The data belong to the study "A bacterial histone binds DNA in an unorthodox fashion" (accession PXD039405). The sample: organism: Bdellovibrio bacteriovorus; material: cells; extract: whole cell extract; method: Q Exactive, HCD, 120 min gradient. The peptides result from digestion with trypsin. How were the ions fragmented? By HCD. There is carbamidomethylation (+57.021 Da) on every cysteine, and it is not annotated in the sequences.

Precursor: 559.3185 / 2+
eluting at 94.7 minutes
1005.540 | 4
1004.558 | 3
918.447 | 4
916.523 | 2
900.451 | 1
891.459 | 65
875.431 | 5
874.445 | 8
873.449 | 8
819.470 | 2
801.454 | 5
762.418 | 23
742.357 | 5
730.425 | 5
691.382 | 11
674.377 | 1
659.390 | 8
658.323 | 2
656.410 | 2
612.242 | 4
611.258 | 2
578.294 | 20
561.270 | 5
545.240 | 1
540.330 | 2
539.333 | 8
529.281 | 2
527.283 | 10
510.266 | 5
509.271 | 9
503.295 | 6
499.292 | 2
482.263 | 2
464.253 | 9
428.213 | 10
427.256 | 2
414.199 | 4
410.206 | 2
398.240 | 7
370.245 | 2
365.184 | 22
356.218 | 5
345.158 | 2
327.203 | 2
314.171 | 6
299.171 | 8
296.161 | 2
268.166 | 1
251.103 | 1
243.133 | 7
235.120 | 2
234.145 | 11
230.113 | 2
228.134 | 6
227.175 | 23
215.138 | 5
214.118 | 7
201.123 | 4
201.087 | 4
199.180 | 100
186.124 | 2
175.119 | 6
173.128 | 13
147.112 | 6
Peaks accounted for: 147.112: y_1 | 186.124: internal NV-CO | 199.180: a_2 | 201.087: internal EA | 214.118: internal NV | 215.138: internal IE-CO | 227.175: b_2 | 228.134: internal IN | 234.145: y_2 | 243.133: internal IE | 296.161: internal IEA-H2O | 299.171: internal AIN | 314.171: internal IEA | 327.203: internal INV | 345.158: internal NVM | 356.218: b_3 | 365.184: y_3 | 398.240: internal AINV | 427.256: b_4 | 428.213: internal EAIN | 464.253: y_4 | 561.270: y_5-NH3 | 578.294: y_5 | 691.382: y_6 | 762.418: y_7 | 873.449: y_8-H2O | 874.445: y_8-H2O iso1 | 891.459: y_8
Candidate: LIEAINVMSK, 0.99
PTMs: none
Bond coverage: 8 of 9
Organism: Bdellovibrio bacteriovorus
Neutral mass: 1116.622 Da
Order not fixed by the main ion series: none